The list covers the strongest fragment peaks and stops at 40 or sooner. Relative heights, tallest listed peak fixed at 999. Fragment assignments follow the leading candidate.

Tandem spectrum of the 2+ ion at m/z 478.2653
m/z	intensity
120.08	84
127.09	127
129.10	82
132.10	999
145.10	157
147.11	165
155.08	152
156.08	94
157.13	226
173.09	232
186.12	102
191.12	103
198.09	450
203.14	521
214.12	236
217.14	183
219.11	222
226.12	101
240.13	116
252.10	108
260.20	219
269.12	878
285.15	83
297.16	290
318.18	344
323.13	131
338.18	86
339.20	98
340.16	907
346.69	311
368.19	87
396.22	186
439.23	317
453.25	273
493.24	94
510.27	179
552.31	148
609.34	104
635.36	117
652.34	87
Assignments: {"132.10": "y1 +I", "203.14": "y2 +A", "198.09": "b2 +(carb)-GP", "269.12": "b3 +A", "340.16": "b4 +A", "439.23": "b5 +V", "652.34": "b7 +NV", "145.10": "internal-TA-CO", "155.08": "internal-TA-H2O", "173.09": "internal-TA", "186.12": "internal-VN-CO", "214.12": "internal-VN", "240.13": "internal-PAA", "285.15": "internal-AVN", "339.20": "internal-PAAV", "453.25": "internal-PAAVN", "552.31": "internal-PAAVNV"}
Proposed sequence: (carb)-GPAAVNVTAI, probability 0.75

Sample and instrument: The peptides come from proteins digested with trypsin. Acquired with HCD fragmentation.